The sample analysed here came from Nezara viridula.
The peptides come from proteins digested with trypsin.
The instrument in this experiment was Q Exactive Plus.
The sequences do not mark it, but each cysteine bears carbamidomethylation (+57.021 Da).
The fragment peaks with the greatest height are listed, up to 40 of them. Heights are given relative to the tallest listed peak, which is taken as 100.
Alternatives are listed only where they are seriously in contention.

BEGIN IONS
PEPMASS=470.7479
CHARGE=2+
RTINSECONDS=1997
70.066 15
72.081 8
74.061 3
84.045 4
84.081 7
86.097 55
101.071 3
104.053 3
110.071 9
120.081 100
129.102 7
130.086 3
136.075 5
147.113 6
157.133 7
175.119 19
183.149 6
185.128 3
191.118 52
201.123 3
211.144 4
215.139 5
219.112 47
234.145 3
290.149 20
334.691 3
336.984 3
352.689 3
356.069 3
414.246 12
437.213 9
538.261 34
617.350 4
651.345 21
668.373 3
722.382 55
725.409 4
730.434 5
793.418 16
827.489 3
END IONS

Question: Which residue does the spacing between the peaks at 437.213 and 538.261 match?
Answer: The gap comes to 101.048. The residue that fits is threonine (T), residue mass 101.048.

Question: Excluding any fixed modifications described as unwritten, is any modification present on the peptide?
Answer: Modifications to report: none.

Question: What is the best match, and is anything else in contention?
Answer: FAALTFDR
Confidence in the match: 0.99

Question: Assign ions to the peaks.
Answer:
y1 +R	175.119
y3 +FD	437.213
y4 +T	538.261
y6 +AL	722.382
y7 +A	793.418
b2 +FA	219.112
b3 +A	290.149
b6 +LTF	651.345
y6-18^2	352.689
a2	191.118
int(AL-28)	157.133
int(AL)	185.128
int(LT)	215.139
Imm-T	74.061
Imm-L/I	86.097
Imm-F	120.081